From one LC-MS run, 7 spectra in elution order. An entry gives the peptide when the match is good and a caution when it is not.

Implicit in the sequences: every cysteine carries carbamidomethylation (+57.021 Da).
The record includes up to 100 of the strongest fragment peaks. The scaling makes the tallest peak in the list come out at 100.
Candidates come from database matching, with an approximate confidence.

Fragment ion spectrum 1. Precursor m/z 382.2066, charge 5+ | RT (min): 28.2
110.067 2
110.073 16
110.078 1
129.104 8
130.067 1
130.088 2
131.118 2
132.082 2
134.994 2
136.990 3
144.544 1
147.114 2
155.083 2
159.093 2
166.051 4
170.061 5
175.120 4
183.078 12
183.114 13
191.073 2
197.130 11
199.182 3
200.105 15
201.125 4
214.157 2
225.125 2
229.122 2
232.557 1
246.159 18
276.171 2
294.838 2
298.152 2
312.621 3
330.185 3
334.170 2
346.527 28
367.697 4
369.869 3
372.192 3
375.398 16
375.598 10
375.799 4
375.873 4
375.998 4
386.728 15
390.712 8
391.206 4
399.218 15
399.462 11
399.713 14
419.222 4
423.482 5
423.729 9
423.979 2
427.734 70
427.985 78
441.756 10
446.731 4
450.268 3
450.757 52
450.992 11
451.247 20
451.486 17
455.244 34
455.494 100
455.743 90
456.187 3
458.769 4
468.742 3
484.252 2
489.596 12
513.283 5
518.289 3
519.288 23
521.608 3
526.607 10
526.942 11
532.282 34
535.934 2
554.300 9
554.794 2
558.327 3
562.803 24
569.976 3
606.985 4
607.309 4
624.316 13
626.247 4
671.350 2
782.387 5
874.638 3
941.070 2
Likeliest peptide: AQLQRDASHQIRQEAR (0.99)
Explained intensity: 29%
Cleavages seen: 11 of 15
Residues whose order the peaks leave open: A1-Q2, R5-D6, R12-E14
Peak annotations: {"110.07": "imm. H", "175.12": "y1", "183.08": "b2-NH3", "200.11": "b2", "246.16": "y2", "330.19": "y5 2+", "346.53": "y8 3+", "386.73": "y6 2+", "399.22": "y10 3+", "441.76": "y7-H2O 2+", "450.76": "y7 2+", "489.60": "y12 3+", "513.28": "internal LQRD", "519.29": "y8 2+", "532.28": "y13 3+", "562.80": "y9 2+", "569.98": "y14 3+"}

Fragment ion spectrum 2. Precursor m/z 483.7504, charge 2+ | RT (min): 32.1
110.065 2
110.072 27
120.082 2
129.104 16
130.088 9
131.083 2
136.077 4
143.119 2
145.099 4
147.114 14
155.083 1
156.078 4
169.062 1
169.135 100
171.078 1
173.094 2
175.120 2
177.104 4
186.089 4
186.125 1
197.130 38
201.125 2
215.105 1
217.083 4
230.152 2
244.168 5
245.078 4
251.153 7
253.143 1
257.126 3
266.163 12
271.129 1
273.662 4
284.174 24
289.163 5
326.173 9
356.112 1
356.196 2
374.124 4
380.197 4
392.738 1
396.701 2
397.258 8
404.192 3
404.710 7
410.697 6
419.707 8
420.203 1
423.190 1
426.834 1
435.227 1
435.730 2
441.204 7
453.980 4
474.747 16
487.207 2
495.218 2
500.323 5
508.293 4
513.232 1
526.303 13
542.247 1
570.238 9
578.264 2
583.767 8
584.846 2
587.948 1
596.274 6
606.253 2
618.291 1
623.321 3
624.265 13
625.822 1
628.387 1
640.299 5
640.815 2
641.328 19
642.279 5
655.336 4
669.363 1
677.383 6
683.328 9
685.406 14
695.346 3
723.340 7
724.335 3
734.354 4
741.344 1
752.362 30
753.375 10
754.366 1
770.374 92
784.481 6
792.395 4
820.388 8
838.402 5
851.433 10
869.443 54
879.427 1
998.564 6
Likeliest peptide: PVEDELHK (0.99)
Explained intensity: 73%
Cleavages seen: 7 of 7
Residues whose order the peaks leave open: none
Peak annotations: {"110.07": "imm. H", "129.10": "y1-H2O", "130.09": "y1-NH3", "147.11": "y1", "169.14": "a2", "197.13": "b2", "217.08": "internal ED-CO", "245.08": "internal ED", "251.15": "internal LH", "266.16": "y2-H2O", "284.17": "y2", "326.17": "b3", "356.11": "internal EDE-H2O", "374.12": "internal EDE", "380.20": "internal ELH", "397.26": "y3", "410.70": "b7 2+", "423.19": "b4-H2O", "435.23": "y7 2+", "441.20": "b4", "474.75": "prec-H2O 2+", "487.21": "internal EDEL", "508.29": "y4-H2O", "526.30": "y4", "542.25": "a5", "570.24": "b5", "623.32": "y5-H2O", "641.33": "y5", "655.34": "a6", "683.33": "b6", "752.36": "y6-H2O", "770.37": "y6", "792.40": "a7", "820.39": "b7", "851.43": "y7-H2O", "869.44": "y7"}

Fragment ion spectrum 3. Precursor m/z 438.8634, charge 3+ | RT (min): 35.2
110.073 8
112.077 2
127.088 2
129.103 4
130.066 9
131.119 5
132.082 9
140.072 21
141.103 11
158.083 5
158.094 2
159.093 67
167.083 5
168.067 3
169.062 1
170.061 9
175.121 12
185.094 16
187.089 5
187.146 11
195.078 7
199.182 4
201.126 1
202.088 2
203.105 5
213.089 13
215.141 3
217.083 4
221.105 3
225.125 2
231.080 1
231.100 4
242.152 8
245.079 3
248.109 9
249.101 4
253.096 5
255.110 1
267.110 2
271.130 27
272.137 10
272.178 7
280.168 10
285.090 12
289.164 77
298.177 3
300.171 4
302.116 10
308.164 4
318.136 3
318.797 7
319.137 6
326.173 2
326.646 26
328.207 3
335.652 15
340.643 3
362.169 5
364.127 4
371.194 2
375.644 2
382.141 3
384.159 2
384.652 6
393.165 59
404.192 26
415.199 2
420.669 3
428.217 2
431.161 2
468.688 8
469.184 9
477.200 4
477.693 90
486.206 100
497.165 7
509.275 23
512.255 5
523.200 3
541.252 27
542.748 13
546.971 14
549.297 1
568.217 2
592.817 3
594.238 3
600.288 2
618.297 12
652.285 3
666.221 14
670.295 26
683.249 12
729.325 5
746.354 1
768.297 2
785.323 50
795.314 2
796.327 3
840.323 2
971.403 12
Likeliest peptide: Q[Deamidated]TIWDEHDNR (0.99)
Explained intensity: 71%
Cleavages seen: 8 of 9
Residues whose order the peaks leave open: Q1-T2
Peak annotations: {"110.07": "imm. H", "158.09": "y1-NH3", "159.09": "imm. W", "175.12": "y1", "187.15": "internal TI-CO", "203.11": "a2", "213.09": "b2-H2O", "215.14": "internal TI", "217.08": "internal DE-CO", "231.10": "b2", "245.08": "internal DE", "249.10": "internal EH-H2O", "253.10": "internal HD", "267.11": "internal EH", "271.13": "y4 2+", "272.14": "y2-NH3", "272.18": "internal IW-CO", "289.16": "y2", "300.17": "internal IW", "302.12": "internal WD", "326.17": "b3-H2O", "326.65": "y5-H2O 2+", "335.65": "y5 2+", "362.17": "y8 3+", "364.13": "internal DEH-H2O", "382.14": "internal DEH", "384.16": "y6-H2O 2+", "384.65": "y6-NH3 2+", "393.17": "y6 2+", "404.19": "y3", "415.20": "internal IWD", "431.16": "internal WDE", "477.20": "y7-H2O 2+", "477.69": "y7-NH3 2+", "486.21": "y7 2+", "497.17": "internal DEHD", "512.26": "b4-H2O", "541.25": "y4", "542.75": "y8 2+", "568.22": "internal WDEH", "652.29": "y5-H2O", "670.30": "y5", "768.30": "y6-NH3", "785.32": "y6", "971.40": "y7"}

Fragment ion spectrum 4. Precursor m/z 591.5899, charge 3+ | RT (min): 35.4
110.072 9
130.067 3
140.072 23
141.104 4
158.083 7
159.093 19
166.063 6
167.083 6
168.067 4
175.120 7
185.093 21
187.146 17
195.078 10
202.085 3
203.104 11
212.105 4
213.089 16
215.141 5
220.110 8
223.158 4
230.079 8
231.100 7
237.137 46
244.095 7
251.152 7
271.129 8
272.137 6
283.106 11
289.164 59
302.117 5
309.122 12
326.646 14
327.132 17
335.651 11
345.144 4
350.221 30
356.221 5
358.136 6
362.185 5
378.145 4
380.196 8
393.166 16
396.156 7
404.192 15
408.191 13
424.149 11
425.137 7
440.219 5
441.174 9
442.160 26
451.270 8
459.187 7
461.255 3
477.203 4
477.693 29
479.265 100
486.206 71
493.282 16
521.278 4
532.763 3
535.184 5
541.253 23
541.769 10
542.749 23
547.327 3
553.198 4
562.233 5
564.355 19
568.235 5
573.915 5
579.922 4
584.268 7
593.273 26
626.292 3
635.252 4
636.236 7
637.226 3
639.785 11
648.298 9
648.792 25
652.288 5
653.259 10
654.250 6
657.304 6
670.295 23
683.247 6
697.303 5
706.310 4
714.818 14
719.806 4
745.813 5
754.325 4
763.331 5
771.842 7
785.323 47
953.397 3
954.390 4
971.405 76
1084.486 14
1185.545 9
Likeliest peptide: ETNN[Deamidated]QTIWDEHDNR (0.60); alternatively ETNNQ[Deamidated]TIWDEHDNR (0.40)
Peak annotations for the leading candidate: {"110.07": "imm. H", "159.09": "imm. W", "175.12": "y1", "187.15": "internal TI-CO", "202.09": "internal NN[Deamidated]-CO", "203.10": "a2", "213.09": "b2-H2O", "215.14": "internal TI", "230.08": "internal NN[Deamidated]", "231.10": "b2", "244.10": "internal N[Deamidated]Q", "271.13": "y4 2+", "272.14": "y2-NH3", "289.16": "y2", "302.12": "internal WD", "326.65": "y5-H2O 2+", "327.13": "b3-H2O", "335.65": "y5 2+", "345.14": "b3", "358.14": "internal NN[Deamidated]Q", "393.17": "y6 2+", "404.19": "y3", "442.16": "b4-H2O", "459.19": "internal TNN[Deamidated]Q", "477.20": "y7-H2O 2+", "477.69": "y7-NH3 2+", "486.21": "y7 2+", "541.25": "y4", "542.75": "y8 2+", "584.27": "y9-H2O 2+", "593.27": "y9 2+", "648.30": "y10-H2O 2+", "648.79": "y10-NH3 2+", "652.29": "y5-H2O", "657.30": "y10 2+", "670.30": "y5", "706.31": "y11-NH3 2+", "714.82": "y11 2+", "763.33": "y12-NH3 2+", "771.84": "y12 2+", "785.32": "y6", "953.40": "y7-H2O", "971.41": "y7", "1084.49": "y8", "1185.55": "y9"}

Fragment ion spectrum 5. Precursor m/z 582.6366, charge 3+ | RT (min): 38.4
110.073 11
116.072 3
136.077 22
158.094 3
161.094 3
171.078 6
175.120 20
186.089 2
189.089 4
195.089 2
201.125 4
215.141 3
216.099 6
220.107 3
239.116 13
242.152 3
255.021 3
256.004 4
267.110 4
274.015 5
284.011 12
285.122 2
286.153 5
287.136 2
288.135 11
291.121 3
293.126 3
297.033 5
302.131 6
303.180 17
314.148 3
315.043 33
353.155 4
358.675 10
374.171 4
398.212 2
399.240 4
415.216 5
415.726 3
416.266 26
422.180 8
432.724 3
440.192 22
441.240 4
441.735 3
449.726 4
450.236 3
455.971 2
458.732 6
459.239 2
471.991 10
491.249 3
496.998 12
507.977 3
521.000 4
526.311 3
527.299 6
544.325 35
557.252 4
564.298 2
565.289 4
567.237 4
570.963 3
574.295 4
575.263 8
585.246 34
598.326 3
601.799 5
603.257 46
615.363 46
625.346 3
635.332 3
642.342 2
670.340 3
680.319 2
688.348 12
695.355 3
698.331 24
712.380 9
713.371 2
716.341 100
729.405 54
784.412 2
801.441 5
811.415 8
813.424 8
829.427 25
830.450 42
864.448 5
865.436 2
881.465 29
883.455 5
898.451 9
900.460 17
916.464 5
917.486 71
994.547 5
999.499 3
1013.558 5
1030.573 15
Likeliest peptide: HTNSYLLSTNAQLQR (0.99)
Explained intensity: 77%
Cleavages seen: 12 of 14
Residues whose order the peaks leave open: H1-T2, N3-S4
Peak annotations: {"110.07": "imm. H", "136.08": "imm. Y", "158.09": "y1-NH3", "161.09": "internal ST-CO", "171.08": "internal ST-H2O", "175.12": "y1", "186.09": "internal NA", "189.09": "internal ST", "201.13": "internal LS", "216.10": "internal TN", "239.12": "b2", "242.15": "internal QL", "286.15": "y2-NH3", "287.14": "internal TNA", "293.13": "b5-H2O 2+", "302.13": "b5 2+", "303.18": "y2", "314.15": "internal NAQ", "358.68": "b6 2+", "374.17": "internal STNA", "399.24": "y3-NH3", "415.22": "b7 2+", "415.73": "y7 2+", "416.27": "y3", "422.18": "b4-H2O", "440.19": "b4", "449.73": "b8-H2O 2+", "458.73": "b8 2+", "526.31": "y4-H2O", "527.30": "y4-NH3", "544.33": "y4", "575.26": "a5", "585.25": "b5-H2O", "601.80": "b11 2+", "603.26": "b5", "615.36": "y5", "688.35": "a6", "698.33": "b6-H2O", "712.38": "y6-NH3", "713.37": "b13-H2O 2+", "716.34": "b6", "729.41": "y6", "811.42": "b7-H2O", "813.42": "y7-NH3", "829.43": "b7", "830.45": "y7", "898.45": "b8-H2O", "900.46": "y8-NH3", "916.46": "b8", "917.49": "y8", "999.50": "b9-H2O", "1030.57": "y9"}

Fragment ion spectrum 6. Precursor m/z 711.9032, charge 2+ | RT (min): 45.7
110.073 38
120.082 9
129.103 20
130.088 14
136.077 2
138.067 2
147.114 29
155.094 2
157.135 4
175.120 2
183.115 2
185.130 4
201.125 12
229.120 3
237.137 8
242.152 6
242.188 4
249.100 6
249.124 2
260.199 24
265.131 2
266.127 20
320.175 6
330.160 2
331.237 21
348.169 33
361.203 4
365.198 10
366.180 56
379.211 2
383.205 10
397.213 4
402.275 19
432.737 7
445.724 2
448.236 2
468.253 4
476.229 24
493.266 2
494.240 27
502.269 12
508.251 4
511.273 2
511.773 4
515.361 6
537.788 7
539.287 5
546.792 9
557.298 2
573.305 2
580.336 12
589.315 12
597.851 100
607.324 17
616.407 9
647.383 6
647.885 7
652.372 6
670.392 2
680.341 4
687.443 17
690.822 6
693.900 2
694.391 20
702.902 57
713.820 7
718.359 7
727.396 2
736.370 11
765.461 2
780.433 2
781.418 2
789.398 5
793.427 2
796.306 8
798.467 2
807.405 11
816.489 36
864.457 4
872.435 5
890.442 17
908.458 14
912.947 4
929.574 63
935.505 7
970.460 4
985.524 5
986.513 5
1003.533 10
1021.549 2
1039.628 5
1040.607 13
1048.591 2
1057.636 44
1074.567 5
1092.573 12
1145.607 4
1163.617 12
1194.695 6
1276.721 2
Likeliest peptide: EVHQLEATIAALK (0.99)
Explained intensity: 82%
Cleavages seen: 12 of 12
Residues whose order the peaks leave open: none
Peak annotations: {"110.07": "imm. H", "129.10": "y1-H2O", "130.09": "y1-NH3", "147.11": "y1", "157.14": "internal IA-CO", "185.13": "internal IA", "201.13": "a2", "229.12": "b2", "237.14": "internal VH", "242.15": "internal QL", "242.19": "y2-H2O", "260.20": "y2", "266.13": "internal HQ", "331.24": "y3", "348.17": "b3-H2O", "365.20": "internal VHQ", "366.18": "b3", "379.21": "internal HQL", "402.28": "y4", "445.72": "b8-H2O 2+", "476.23": "b4-H2O", "494.24": "b4", "502.27": "b9-H2O 2+", "511.27": "b9 2+", "515.36": "y5", "537.79": "b10-H2O 2+", "546.79": "b10 2+", "573.31": "b11-H2O 2+", "589.32": "b5-H2O", "597.85": "y11 2+", "607.32": "b5", "616.41": "y6", "647.38": "y12 2+", "647.89": "y12 2+ isotope", "687.44": "y7", "702.90": "prec-H2O 2+", "718.36": "b6-H2O", "736.37": "b6", "789.40": "b7-H2O", "807.41": "b7", "816.49": "y8", "890.44": "b8-H2O", "908.46": "b8", "929.57": "y9", "1003.53": "b9-H2O", "1021.55": "b9", "1039.63": "y10-H2O", "1040.61": "y10-NH3", "1057.64": "y10", "1074.57": "b10-H2O", "1092.57": "b10", "1145.61": "b11-H2O", "1163.62": "b11", "1194.70": "y11"}

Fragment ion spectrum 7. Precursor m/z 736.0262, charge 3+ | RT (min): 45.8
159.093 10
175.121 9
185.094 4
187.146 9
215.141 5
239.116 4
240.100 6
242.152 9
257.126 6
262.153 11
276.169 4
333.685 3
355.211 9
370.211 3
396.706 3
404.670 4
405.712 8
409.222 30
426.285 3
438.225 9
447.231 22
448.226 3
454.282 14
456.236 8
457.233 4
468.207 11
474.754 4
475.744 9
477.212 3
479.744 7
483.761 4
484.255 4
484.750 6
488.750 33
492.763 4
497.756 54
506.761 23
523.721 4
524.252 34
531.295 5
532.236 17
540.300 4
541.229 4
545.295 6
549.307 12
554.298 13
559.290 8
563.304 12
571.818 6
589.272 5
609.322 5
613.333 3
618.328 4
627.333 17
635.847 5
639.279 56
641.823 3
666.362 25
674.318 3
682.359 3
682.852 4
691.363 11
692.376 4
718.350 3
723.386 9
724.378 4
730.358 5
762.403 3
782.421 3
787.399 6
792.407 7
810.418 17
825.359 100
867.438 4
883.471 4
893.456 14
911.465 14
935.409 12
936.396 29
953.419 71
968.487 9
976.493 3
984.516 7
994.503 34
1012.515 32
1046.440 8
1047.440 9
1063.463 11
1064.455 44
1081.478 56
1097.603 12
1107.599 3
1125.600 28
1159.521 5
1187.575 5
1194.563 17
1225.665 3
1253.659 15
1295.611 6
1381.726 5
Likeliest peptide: PTRVPDGSTTLQQWDDFSR (0.99)
Explained intensity: 81%
Cleavages seen: 16 of 18
Residues whose order the peaks leave open: P1-R3
Peak annotations: {"159.09": "imm. W", "175.12": "y1", "187.15": "internal TL-CO", "215.14": "internal TL", "242.15": "internal LQ", "257.13": "internal QQ", "262.15": "y2", "276.17": "b5 2+", "333.69": "b6 2+", "355.21": "b3", "370.21": "internal LQQ", "396.71": "b8-H2O 2+", "404.67": "y6-NH3 2+", "405.71": "b8 2+", "409.22": "y3", "426.29": "a4", "447.23": "b9-H2O 2+", "454.28": "b4", "456.24": "b9 2+", "468.21": "y7-H2O 2+", "477.21": "y7 2+", "497.76": "b10-H2O 2+", "506.76": "b10 2+", "524.25": "y4", "532.24": "y8-H2O 2+", "554.30": "b11-H2O 2+", "563.30": "b11 2+", "589.27": "y9-NH3 2+", "618.33": "b12-H2O 2+", "627.33": "b12 2+", "639.28": "y5", "666.36": "b6", "682.36": "b13-H2O 2+", "682.85": "b13-NH3 2+", "691.36": "b13 2+", "723.39": "b7", "730.36": "prec-NH3 3+", "782.42": "a8", "792.41": "b8-H2O", "810.42": "b8", "825.36": "y6", "883.47": "a9", "893.46": "b9-H2O", "911.47": "b9", "935.41": "y7-H2O", "936.40": "y7-NH3", "953.42": "y7", "984.52": "a10", "994.50": "b10-H2O", "1012.52": "b10", "1063.46": "y8-H2O", "1064.46": "y8-NH3", "1081.48": "y8", "1097.60": "a11", "1125.60": "b11", "1194.56": "y9", "1225.67": "a12", "1253.66": "b12", "1295.61": "y10", "1381.73": "b13"}

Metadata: Organism of origin: Homo sapiens. Fragmentation used: HCD.